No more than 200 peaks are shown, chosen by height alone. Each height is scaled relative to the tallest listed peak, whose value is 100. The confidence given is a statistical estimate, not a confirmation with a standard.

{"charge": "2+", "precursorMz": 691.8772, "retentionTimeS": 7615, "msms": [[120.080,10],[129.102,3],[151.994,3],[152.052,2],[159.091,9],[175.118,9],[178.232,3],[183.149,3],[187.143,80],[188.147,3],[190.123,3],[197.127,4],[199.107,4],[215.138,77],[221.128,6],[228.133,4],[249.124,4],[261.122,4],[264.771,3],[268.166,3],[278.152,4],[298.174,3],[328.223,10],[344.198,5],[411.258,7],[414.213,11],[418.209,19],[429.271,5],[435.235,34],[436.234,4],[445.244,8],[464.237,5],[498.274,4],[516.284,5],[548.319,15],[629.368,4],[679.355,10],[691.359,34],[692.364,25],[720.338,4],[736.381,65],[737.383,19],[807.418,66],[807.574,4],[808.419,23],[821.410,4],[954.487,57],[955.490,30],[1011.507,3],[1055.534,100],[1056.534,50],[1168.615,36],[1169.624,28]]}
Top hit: TLITFAGMIPYR (0.99)
PTMs: none
Elemental formula: C65H103N15O16S
Calculated monoisotopic mass: 1381.7428 Da
Matched intensity: 83%
Bond coverage: 9 of 11
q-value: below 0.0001
From protein: Nuclear pore complex protein Nup93 (NUP93, Q8N1F7)
Position in protein: 791-802
Organism: Homo sapiens
Neutral mass: 1381.740 Da
Residues the ladder does not order: T1-L2, P10-Y11
Peaks accounted for:
y1+: 175.118
y3+: 435.235
y4+: 548.319
y5+: 679.355
y6+: 736.381
y7+: 807.418
y8+: 954.487
y9+: 1055.534
y10+: 1168.615
b2+: 215.138
b3+: 328.223
b4+: 429.271
y3-NH3+: 418.209
b2-H2O+: 197.127
b4-H2O+: 411.258
b6-H2O+: 629.368
a2+: 187.143
int TF-CO: 221.128
int TF: 249.124
int PY: 261.122
immonium F: 120.080
a2+ isotope: 188.147
y6+ isotope: 737.383
y7+ isotope: 808.419
y8+ isotope: 955.490
y9+ isotope: 1056.534
y10+ isotope: 1169.624

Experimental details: This sample is of Homo sapiens origin. Sample conditions: material: retinal pigment epithelium, organelle-enriched fraction; clinical group: no AMD (Minnesota Grading System stage 1). The proteins had been digested by trypsin. The data come from Orbitrap Fusion Lumos.